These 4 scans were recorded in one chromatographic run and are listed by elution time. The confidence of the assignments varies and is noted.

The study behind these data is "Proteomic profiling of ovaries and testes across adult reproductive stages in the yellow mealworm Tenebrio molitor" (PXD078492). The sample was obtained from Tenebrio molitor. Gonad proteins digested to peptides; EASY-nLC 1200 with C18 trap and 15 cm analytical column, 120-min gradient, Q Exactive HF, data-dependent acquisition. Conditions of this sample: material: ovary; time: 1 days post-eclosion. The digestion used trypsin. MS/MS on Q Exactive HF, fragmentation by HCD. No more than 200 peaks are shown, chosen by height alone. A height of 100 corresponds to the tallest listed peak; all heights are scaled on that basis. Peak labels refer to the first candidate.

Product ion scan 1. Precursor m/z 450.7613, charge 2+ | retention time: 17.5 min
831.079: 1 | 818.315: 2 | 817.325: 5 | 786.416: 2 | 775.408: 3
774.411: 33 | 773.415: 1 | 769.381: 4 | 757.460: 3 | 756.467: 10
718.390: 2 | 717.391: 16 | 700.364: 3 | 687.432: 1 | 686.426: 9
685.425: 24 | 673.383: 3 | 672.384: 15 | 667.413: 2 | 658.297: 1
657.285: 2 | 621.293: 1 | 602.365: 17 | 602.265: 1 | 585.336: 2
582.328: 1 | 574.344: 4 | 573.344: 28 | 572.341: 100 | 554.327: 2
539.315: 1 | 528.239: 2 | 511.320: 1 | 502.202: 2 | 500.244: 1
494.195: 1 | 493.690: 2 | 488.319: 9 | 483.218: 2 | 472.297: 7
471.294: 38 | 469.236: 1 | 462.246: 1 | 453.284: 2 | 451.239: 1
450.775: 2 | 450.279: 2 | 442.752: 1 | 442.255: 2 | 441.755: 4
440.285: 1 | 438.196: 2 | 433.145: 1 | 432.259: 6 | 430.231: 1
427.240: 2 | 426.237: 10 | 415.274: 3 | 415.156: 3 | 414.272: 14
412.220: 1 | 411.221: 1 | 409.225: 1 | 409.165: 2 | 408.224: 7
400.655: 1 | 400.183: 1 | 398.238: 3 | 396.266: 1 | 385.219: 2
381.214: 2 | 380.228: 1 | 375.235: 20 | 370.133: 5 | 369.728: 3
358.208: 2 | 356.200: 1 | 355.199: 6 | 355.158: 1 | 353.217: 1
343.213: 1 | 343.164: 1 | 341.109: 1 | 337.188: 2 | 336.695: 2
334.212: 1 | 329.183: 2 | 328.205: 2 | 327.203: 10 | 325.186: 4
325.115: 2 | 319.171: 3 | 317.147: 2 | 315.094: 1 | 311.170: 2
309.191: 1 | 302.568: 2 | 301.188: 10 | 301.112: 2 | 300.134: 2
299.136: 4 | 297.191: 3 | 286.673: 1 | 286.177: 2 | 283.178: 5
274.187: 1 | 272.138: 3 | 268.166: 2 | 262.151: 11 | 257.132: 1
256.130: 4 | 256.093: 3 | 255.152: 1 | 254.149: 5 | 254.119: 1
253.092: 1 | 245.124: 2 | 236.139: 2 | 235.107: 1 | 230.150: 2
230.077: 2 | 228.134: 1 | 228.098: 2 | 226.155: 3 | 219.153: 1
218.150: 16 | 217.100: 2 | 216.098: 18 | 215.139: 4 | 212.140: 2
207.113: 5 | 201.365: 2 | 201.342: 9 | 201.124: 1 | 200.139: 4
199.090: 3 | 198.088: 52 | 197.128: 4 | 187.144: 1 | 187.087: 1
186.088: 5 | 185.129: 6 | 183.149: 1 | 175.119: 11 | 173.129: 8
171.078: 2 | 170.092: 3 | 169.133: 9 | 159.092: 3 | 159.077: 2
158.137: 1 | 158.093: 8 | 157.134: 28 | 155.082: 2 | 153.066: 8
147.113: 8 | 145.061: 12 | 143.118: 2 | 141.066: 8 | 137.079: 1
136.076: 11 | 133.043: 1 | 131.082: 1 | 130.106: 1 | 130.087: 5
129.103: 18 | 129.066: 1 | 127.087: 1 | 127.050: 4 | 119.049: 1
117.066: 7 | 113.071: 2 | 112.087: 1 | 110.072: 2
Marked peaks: -
Sequence: not identified

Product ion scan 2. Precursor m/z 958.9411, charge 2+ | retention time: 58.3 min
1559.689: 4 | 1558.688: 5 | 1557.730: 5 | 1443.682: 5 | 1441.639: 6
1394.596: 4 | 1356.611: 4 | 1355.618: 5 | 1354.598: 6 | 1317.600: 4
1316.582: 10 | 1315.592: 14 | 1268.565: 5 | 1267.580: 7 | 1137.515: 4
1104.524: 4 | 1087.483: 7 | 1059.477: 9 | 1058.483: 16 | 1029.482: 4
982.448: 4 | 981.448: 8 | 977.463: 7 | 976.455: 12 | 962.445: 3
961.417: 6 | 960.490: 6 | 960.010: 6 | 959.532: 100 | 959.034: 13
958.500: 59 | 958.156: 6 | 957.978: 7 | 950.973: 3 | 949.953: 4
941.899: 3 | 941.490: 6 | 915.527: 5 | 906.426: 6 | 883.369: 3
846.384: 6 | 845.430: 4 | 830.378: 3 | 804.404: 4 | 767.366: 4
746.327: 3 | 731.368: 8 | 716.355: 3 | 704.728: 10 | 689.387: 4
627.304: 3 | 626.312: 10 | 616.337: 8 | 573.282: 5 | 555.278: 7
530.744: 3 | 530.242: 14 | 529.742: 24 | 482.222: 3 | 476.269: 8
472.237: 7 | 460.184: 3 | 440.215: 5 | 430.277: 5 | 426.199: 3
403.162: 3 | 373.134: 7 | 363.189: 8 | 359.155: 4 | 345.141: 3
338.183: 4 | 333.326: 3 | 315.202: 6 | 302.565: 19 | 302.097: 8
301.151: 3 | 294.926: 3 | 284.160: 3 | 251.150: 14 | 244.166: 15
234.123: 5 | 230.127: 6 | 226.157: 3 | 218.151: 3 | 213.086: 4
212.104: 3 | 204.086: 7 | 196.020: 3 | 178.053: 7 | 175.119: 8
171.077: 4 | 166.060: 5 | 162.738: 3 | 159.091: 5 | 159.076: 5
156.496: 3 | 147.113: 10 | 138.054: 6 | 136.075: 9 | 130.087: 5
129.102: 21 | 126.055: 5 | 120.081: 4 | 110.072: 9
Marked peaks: y1-H2O (129.102), y1-NH3 (130.087), imm. Y (136.075), y1 (147.113), b3-H2O (284.160), y3 (363.189), y4 (476.269), y6 (689.387), y7 (804.404), precursor-H2O++ (949.953), y9 (976.455), y9 M+1 (977.463), y10-NH3 (1087.483), y10 (1104.524), y11 (1267.580), y12 (1354.598), y13 (1441.639)
Sequence: LSTSSSSYQGDDNVLSEK (prob. 99%)
Elemental formula: C78H125N21O35
Intensity explained: 15%
Bond coverage: 10 of 17
From protein: V-type proton ATPase 21 kDa proteolipid subunit c'' (GEV33_004537, A0A8J6HP91)
Position in protein: 686-703
Species: Tenebrio molitor

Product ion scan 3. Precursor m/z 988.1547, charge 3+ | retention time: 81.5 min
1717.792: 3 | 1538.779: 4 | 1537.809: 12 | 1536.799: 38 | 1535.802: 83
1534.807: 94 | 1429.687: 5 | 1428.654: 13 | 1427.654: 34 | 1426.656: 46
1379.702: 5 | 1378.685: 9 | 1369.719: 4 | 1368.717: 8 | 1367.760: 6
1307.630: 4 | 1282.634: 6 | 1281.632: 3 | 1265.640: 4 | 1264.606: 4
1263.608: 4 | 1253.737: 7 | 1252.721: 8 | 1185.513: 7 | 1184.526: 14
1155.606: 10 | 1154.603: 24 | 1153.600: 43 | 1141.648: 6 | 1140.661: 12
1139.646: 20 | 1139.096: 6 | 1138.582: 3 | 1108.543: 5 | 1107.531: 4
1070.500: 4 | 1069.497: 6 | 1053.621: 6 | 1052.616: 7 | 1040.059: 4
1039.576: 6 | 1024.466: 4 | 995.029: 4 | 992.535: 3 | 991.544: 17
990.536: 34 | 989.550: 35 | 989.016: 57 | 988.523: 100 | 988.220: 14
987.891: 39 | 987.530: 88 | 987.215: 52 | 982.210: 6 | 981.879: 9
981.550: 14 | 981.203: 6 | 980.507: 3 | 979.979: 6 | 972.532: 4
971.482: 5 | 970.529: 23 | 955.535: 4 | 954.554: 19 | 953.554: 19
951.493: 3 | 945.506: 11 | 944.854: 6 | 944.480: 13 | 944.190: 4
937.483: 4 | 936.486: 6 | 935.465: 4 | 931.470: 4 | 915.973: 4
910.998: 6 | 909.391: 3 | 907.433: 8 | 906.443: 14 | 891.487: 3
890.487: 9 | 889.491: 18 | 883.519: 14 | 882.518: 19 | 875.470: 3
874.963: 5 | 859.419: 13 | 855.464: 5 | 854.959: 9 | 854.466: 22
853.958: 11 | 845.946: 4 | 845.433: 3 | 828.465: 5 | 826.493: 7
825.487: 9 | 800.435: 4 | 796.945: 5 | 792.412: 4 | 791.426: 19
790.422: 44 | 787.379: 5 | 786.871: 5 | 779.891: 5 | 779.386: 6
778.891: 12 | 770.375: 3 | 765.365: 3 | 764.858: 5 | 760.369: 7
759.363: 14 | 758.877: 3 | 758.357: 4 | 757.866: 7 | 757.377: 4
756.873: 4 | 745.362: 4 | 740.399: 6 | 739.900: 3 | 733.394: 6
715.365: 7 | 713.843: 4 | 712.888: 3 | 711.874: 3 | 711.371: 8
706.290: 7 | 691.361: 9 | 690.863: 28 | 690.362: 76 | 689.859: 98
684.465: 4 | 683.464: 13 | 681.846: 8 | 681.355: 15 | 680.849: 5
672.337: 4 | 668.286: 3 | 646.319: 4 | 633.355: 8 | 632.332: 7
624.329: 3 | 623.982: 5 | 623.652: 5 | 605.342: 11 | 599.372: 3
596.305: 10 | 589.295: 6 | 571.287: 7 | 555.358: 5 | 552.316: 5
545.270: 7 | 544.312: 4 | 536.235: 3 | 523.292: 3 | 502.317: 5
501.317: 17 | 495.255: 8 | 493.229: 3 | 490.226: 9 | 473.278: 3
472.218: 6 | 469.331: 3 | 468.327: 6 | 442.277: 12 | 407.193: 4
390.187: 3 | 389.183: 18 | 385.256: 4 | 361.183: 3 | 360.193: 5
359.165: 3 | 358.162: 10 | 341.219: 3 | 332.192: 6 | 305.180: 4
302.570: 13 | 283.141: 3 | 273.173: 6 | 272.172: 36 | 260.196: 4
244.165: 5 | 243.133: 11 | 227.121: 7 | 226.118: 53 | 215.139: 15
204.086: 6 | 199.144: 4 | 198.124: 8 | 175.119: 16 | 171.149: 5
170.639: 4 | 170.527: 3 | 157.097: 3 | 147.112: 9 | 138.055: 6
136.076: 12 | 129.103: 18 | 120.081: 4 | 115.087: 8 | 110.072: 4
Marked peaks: -
Sequence: unidentified

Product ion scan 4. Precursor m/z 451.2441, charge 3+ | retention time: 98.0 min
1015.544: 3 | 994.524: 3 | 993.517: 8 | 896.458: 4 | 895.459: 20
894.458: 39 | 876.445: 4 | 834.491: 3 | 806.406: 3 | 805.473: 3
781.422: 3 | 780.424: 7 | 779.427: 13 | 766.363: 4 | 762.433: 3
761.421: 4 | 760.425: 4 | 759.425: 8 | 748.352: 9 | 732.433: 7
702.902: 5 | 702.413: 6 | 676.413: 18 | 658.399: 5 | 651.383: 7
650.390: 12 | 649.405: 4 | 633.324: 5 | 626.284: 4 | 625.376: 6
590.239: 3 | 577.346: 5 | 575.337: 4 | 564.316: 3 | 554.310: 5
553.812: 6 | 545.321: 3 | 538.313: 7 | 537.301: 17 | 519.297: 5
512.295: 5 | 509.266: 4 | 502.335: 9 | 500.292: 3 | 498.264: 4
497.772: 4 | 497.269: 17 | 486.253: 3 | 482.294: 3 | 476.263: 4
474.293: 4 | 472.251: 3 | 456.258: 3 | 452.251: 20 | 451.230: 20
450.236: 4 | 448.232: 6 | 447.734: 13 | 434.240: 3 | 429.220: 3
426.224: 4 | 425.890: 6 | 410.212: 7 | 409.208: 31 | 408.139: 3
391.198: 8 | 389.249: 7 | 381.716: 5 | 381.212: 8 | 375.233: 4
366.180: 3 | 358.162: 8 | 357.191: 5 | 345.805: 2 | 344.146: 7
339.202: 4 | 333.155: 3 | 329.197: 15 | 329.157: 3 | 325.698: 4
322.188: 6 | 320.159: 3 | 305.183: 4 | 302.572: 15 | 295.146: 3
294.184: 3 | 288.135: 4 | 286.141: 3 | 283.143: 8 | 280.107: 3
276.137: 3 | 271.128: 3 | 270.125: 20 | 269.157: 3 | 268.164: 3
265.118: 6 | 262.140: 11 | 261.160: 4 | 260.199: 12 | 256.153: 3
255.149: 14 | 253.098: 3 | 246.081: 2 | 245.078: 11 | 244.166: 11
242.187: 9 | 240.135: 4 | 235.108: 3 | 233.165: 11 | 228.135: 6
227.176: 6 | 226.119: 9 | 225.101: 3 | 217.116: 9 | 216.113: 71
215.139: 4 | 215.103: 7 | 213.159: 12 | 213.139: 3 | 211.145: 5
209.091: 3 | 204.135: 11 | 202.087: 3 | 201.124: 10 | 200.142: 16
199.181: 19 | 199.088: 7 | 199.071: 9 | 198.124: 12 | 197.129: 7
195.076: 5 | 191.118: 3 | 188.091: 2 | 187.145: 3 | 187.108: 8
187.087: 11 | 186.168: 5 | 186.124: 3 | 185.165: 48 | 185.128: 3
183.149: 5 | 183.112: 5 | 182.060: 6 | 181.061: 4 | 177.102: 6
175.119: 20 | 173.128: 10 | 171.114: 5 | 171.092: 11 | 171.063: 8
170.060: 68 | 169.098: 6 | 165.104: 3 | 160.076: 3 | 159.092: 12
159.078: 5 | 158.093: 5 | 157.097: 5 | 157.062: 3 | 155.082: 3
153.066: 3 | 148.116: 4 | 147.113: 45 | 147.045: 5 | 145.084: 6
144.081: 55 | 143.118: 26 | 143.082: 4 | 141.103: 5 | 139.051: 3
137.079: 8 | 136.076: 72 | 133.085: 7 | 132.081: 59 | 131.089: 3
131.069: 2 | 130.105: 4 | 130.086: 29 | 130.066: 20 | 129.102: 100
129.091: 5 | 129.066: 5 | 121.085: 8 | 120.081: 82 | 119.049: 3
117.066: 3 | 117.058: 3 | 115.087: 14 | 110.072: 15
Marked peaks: -
Sequence: no reliable match